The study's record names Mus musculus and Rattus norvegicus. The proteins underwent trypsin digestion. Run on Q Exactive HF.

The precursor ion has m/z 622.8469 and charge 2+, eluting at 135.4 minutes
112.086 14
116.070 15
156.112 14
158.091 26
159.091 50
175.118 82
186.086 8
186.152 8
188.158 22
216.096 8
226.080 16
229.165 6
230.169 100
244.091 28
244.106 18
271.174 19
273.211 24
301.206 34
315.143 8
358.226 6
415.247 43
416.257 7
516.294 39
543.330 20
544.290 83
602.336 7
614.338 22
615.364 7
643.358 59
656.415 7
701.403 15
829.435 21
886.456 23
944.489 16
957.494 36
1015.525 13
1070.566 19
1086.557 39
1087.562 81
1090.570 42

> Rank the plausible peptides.
(tmt)-ANEVWGALR, probability 0.99

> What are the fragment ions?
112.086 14 imm(R-NH3)
116.070 15 n/a
156.112 14 n/a
158.091 26 y1-NH3
159.091 50 imm(W)
175.118 82 y1
186.086 8 n/a
186.152 8 n/a
188.158 22 n/a
216.096 8 internal NE-CO
226.080 16 internal NE-H2O
229.165 6 n/a
230.169 100 tag ion
244.091 28 internal NE
244.106 18 internal WG
271.174 19 y2-NH3
273.211 24 a1
301.206 34 b1
315.143 8 internal WGA
358.226 6 n/a
415.247 43 b2
416.257 7 y4
516.294 39 a3
543.330 20 n/a
544.290 83 b3
602.336 7 y5
614.338 22 precursor-NH3^2+
615.364 7 a4
643.358 59 b4
656.415 7 n/a
701.403 15 y6
829.435 21 b5
886.456 23 b6
944.489 16 y8
957.494 36 b7
1015.525 13 n/a
1070.566 19 n/a
1086.557 39 n/a
1087.562 81 n/a
1090.570 42 n/a

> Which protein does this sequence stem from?
Beta-hexosaminidase subunit beta (Hexb, Q6AXR4, Rattus norvegicus), residues 140 to 148; the same sequence is also encoded elsewhere (other genes: 1).